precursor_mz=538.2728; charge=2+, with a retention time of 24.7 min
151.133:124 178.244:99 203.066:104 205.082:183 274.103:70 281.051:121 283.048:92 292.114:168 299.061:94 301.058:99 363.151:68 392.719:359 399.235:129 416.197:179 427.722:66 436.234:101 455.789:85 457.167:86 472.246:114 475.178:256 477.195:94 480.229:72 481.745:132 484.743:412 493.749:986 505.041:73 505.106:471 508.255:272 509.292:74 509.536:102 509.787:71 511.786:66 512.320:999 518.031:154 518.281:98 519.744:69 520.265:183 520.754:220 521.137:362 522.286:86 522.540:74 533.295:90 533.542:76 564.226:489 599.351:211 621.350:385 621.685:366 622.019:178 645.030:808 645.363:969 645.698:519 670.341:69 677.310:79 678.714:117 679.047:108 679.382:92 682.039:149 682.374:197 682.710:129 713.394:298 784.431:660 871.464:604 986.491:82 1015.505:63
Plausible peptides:
#1 RELISNASDA	very high
Modified residues: none | Elemental formula: C43H74N14O18 | Error: +0.5 ppm | Backbone bonds with an ion: 7 of 9 | Neutral mass: 1074.531 Da | Order not shown by the fragments: R1-L3
Assigned peaks: b4 = 512.32; b9²⁺ = 493.75; b7 = 784.43; b8 = 871.46; y6 = 564.23; b9-H2O²⁺ = 484.74; b7²⁺ = 392.72; b6 = 713.39; b5 = 599.35; y2 = 205.08; y3 = 292.11; b3 = 399.24; internal SD = 203.07; b8²⁺ = 436.23; y5 = 477.20; b9 = 986.49; y7 = 677.31; y3-H2O = 274.10; y4 = 363.15; b8-NH3²⁺ = 427.72

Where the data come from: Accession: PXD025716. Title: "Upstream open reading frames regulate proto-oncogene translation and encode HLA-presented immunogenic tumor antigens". In terms of species, the sample is from Homo sapiens. Sample details: material: CD34-enriched hematopoietic progenitor cells from mobilized blood; clinical group: benign (no hematological malignancy); extract: HLA class I peptides (W6/32 immunoaffinity); method: nano-LC-MS/MS, Orbitrap Fusion Lumos, CID, positive. These are peptides measured without any protease digest. Ion dissociation was performed by CID.